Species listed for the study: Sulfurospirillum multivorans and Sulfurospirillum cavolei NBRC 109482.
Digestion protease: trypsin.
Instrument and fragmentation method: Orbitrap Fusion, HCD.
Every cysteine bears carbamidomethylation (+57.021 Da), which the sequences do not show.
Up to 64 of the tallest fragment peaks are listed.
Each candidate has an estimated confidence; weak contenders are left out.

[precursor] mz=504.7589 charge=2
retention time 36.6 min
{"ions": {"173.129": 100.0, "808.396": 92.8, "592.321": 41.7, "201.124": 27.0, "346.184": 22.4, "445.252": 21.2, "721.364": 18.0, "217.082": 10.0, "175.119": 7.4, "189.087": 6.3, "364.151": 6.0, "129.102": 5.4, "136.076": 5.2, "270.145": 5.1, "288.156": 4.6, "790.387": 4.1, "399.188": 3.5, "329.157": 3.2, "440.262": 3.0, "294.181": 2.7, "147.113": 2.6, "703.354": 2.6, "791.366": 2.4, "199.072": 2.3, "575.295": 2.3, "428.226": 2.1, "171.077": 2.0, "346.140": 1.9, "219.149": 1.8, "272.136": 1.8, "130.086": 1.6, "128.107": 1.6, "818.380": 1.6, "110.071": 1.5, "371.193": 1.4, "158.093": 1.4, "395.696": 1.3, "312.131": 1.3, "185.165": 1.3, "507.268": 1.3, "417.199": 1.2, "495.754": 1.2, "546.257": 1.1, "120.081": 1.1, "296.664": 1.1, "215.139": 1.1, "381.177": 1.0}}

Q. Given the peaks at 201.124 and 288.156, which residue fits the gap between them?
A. The two peaks differ by 87.032; this matches serine (S), residue mass 87.032.

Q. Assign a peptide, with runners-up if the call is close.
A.
  SLSEFVGNR (99%)

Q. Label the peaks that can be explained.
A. 173.129 -> a2; 808.396 -> y7; 592.321 -> y5; 201.124 -> b2; 346.184 -> y3; 445.252 -> y4; 721.364 -> y6; 217.082 -> internal SE; 175.119 -> y1; 189.087 -> internal SE-CO; 364.151 -> internal SEF; 270.145 -> b3-H2O; 288.156 -> b3; 790.387 -> y7-H2O; 399.188 -> b4-H2O; 329.157 -> y3-NH3; 703.354 -> y6-H2O; 791.366 -> y7-NH3; 199.072 -> internal SE-H2O; 575.295 -> y5-NH3; 428.226 -> y4-NH3; 346.140 -> internal SEF-H2O; 272.136 -> y2-NH3; 158.093 -> y1-NH3; 395.696 -> y7-H2O²⁺; 417.199 -> b4; 495.754 -> precursor-H2O²⁺; 546.257 -> b5-H2O; 120.081 -> Imm-F; 296.664 -> y5²⁺

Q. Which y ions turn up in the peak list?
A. y1, y3, y4, y5, y6 and y7.

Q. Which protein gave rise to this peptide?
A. 2-isopropylmalate synthase (leuA, A0AA86AMP9, Sulfurospirillum multivorans), residues 187 to 195.

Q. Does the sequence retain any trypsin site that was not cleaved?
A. Missed cleavages: none.